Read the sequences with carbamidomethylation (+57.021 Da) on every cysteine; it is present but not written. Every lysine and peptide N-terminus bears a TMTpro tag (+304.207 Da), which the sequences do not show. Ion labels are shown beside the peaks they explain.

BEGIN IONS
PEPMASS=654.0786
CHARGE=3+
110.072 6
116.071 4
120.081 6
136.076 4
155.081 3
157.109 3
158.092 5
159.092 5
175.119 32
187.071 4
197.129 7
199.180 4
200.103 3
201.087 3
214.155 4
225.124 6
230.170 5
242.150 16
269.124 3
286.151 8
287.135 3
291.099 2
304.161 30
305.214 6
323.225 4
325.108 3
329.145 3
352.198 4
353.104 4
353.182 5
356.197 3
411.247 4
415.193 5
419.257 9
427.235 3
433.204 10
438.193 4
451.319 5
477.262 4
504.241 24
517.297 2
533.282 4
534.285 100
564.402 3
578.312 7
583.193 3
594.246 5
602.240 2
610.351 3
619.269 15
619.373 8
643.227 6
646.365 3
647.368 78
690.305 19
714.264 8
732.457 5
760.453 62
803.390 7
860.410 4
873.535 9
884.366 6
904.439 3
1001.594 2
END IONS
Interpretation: unknown
Observed mass: 1959.214 Da

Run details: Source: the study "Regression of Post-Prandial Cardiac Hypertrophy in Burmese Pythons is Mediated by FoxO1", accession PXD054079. The biological source of the sample is Python bivittatus. The sample: material: heart ventricle tissue; mixed: pooled feeding timepoints (TMT multiplex). Proteolytic enzyme: trypsin. The spectra were recorded on Q Exactive HF-X. Fragment m/z values are singly charged equivalents where a charge could be assigned, and as recorded otherwise.